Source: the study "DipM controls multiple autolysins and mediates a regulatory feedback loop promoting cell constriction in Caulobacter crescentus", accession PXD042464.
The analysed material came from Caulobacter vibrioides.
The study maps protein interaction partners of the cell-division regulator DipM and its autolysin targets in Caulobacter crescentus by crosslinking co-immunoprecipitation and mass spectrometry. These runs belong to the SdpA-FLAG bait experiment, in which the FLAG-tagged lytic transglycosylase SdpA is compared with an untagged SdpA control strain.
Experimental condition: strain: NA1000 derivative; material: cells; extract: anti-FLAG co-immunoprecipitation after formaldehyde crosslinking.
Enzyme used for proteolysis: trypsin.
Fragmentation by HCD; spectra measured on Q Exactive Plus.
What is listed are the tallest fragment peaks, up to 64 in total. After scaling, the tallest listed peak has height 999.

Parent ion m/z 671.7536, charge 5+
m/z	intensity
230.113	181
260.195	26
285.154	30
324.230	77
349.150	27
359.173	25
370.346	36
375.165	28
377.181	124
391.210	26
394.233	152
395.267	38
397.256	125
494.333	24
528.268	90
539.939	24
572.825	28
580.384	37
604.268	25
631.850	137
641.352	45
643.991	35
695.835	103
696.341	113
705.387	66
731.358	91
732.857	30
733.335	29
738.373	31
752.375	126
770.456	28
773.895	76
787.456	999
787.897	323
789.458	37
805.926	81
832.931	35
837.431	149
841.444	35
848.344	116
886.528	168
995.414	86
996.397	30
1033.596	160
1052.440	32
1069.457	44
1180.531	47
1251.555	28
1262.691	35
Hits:
  ATGMKDEDFGKPIIAVANSFTQFVPGHVHLK | 99%
Modified residues: none | Molecular formula: C153H236N40O43S | Error: +2.5 ppm | Share of listed intensity explained: 86% | Cleavages seen: 18 of 30 | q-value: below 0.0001 | Residues the ladder does not order: A1-G3, M4-D6, E7-D8, P12-I13, N18-S19, T21-Q22, P25-V28, L30-K31
Peak labels: b3 (230.113) | y2 (260.195) | internal VAN (285.154) | internal PII (324.230) | internal NSF (349.150) | internal FTQ-18 (359.173) | internal FTQ (377.181) | internal VPGH (391.210) | y7^2 (394.233) | internal PIIA (395.267) | y3 (397.256) | internal PIIAV (494.333) | internal PGHVH (528.268) | b6 (604.268) | y11^2 (631.850) | internal PGHVHL (641.352) | b13^2 (695.835) | b13^2 iso1 (696.341) | y12^2 (705.387) | b14^2 (752.375) | y7 (787.456) | b15^2 (787.897) | y14^2 (805.926) | y15-17^2 (832.931) | b16^2 (837.431) | y15^2 (841.444) | b8 (848.344) | y8 (886.528) | b9 (995.414) | y9 (1033.596) | b10 (1052.440) | b11 (1180.531) | y11 (1262.691)